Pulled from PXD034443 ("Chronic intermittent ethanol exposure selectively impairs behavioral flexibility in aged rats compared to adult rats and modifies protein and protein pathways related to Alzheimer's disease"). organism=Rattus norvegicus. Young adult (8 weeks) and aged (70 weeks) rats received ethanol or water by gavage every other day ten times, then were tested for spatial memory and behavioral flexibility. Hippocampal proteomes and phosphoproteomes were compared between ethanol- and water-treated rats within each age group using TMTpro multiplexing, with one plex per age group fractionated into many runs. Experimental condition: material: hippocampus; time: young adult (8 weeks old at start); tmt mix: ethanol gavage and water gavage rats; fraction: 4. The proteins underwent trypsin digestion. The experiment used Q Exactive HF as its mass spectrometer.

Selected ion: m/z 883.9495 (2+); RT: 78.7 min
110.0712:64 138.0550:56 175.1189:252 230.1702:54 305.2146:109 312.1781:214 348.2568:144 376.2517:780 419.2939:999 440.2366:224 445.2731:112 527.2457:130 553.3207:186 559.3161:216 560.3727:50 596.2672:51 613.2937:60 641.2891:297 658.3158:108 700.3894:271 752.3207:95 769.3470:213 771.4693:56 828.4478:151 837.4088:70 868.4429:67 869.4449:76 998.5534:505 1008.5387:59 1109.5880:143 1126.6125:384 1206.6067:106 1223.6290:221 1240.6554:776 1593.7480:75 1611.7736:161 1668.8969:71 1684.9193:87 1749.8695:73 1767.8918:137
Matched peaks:
ion	m/z
y1 +R	175.1189
y2 +H	312.1781
y3 +Q	440.2366
y4 +L	553.3207
y5 +F	700.3894
y6 +Q	828.4478
y8 +LG	998.5534
y9 +Q	1126.6125
y10 +N	1240.6554
b1 +(tmtpro)-A	376.2517
b2 +C(triox)	527.2457
b3 +N	641.2891
b4 +Q	769.3470
y7-NH3	868.4429
y9-NH3	1109.5880
y10-NH3	1223.6290
b4-NH3	752.3207
a1	348.2568
a3	613.2937
imm(H)	110.0712
whole tag	305.2146
Best hit: (tmtpro)-AC(triox)NQLGQFLQHR - highly likely, 90%
Calculated monoisotopic mass: 1765.8854 Da; Share of listed intensity explained: 67%; Bond coverage: 10 of 11; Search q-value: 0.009; Observed mass: 1765.884 Da; Order not fixed by the main ion series: L5-G6